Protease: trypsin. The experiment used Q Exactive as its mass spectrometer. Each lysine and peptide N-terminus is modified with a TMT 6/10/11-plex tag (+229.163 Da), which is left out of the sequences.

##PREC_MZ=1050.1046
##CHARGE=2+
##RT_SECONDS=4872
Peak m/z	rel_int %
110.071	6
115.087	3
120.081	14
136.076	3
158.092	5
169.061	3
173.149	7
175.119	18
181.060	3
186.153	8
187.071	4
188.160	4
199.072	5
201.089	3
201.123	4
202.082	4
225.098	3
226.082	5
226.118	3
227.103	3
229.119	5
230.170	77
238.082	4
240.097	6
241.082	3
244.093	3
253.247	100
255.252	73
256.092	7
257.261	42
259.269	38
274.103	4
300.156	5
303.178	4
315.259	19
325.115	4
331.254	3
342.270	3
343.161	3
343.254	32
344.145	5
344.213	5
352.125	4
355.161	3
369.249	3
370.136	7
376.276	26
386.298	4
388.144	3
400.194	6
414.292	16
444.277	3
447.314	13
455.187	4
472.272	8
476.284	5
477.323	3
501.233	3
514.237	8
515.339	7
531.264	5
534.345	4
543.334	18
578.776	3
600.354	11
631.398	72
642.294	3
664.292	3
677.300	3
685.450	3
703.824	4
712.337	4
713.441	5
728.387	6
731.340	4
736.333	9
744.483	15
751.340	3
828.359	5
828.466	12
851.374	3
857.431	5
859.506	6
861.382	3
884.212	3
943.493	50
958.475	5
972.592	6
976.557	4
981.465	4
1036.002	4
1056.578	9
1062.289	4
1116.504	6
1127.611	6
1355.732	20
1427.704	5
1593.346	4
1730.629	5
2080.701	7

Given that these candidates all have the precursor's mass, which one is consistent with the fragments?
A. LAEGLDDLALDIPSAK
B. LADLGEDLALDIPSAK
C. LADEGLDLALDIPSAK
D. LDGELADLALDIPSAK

The answer is LAEGLDDLALDIPSAK, option A. Count the b and y ions that match: 17 for A, 14 for B, 14 for C and 13 for D.

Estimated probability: 99%
Peak annotations: 230.170 intact tag, 300.156 int. EGL, 315.259 a1, 343.254 b1, 344.145 int. LDD, 376.276 y1, 386.298 a2, 414.292 b2, 447.314 y2, 515.339 a3, 534.345 y3, 543.334 b3, 600.354 b4, 631.398 y4, 685.450 a5, 713.441 b5, 744.483 y5, 828.466 b6, 859.506 y6, 943.493 b7, 972.592 y7, 1056.578 b8, 1127.611 b9, 1355.732 b11